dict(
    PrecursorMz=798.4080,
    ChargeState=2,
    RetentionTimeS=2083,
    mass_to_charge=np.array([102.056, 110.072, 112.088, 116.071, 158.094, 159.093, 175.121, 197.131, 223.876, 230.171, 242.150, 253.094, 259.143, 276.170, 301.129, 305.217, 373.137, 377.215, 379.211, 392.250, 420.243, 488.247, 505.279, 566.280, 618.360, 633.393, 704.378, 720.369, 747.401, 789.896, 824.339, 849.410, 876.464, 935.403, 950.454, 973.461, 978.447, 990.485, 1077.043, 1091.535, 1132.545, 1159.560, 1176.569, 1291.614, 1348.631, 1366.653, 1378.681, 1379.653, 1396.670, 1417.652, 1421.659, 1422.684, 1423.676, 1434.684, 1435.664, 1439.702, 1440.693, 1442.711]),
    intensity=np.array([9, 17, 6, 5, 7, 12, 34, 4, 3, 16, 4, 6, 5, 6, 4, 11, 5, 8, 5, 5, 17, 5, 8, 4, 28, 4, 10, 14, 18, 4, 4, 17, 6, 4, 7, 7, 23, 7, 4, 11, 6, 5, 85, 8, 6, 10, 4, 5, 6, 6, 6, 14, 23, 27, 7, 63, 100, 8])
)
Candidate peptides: {"(tmtpro)-DWNEELQTTR": "99%"}
Modifications: a TMTpro tag on the N-terminus; Precursor mass error: +6.4 ppm; Intensity explained: 49%; Protein: Clustered mitochondria protein homolog (Cluh, Q5SW19); Position in protein: 356-365; Measured neutral mass: 1594.801 Da; Order not fixed by the main ion series: none
Fragment matches: 1176.569 (y_9+), 175.121 (y_1+), 618.360 (y_5+), 978.447 (b_5+), 747.401 (y_6+), 849.410 (b_4+), 420.243 (b_1+), 720.369 (b_3+), 159.093 (imm. W), 1091.535 (b_6+), 305.217 (intact tag), 102.056 (imm. E), 505.279 (y_4+), 377.215 (y_3+), 973.461 (y_8-NH3+), 950.454 (a_5+), 990.485 (y_8+), 158.094 (y_1-NH3+), 112.088 (imm. R-NH3), 276.170 (y_2+), 488.247 (y_4-NH3+), 392.250 (a_1+), 373.137 (int. NEE), 1159.560 (y_9-NH3+), 259.143 (y_2-NH3+), 301.129 (int. WN), 789.896 (parent-NH3++), 242.150 (int. LQ)

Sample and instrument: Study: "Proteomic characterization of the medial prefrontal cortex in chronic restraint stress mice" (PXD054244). Species of origin: Mus musculus. Recorded for this sample: material: medial prefrontal cortex. Proteins were cut into peptides with trypsin. Source instrument: Orbitrap Fusion Lumos.